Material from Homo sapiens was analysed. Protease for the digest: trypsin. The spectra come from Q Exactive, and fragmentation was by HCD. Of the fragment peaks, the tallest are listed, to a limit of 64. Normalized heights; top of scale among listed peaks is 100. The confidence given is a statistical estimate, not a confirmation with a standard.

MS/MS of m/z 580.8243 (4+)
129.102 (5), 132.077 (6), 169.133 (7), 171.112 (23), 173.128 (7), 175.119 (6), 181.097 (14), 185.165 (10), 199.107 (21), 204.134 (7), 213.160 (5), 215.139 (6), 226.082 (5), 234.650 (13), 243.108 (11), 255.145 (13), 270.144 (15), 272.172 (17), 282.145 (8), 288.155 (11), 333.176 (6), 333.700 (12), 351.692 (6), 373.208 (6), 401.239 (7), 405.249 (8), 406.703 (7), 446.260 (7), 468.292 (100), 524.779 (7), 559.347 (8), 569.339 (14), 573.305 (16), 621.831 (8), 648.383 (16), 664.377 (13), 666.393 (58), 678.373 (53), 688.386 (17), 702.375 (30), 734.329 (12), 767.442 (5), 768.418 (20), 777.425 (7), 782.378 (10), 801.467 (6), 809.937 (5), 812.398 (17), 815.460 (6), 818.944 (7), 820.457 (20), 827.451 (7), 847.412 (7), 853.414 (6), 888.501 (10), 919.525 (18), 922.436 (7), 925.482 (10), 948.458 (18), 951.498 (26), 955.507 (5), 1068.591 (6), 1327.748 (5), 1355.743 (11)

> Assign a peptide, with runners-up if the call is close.
SSILQHERPPPLPTTPTPVPR, 99%

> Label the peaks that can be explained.
y4+ = 468.292 | y6+ = 666.393 | b12++ = 678.373 | b8+ = 951.498 | PT-CO internal = 171.112 | PT internal = 199.107 | b14-H2O++ = 768.418 | y2+ = 272.172 | b10++ = 573.305 | y6-H2O+ = 648.383 | b3-H2O+ = 270.144 | y5+ = 569.339 | PT-H2O internal = 181.097 | y2-NH3+ = 255.145 | y4++ = 234.650 | y6++ = 333.700 | b3+ = 288.155 | b12+ = 1355.743 | b11++ = 621.831 | PPPL internal = 405.249 | b9++ = 524.779 | b14++ = 777.425 | b15-H2O++ = 818.944 | b4+ = 401.239 | y1+ = 175.119 | y7+ = 767.442 | a12+ = 1327.748
Probable co-eluting peptide: VSHVSTGGGASLELLEGK, 3+, precursor 580.97. Ions: y2+ = 204.134 | y3+ = 333.176 | y4+ = 446.260 | y5+ = 559.347 | y6+ = 688.386 | b9+ = 782.378 | y7+ = 801.467 | b10+ = 853.414 | y8+ = 888.501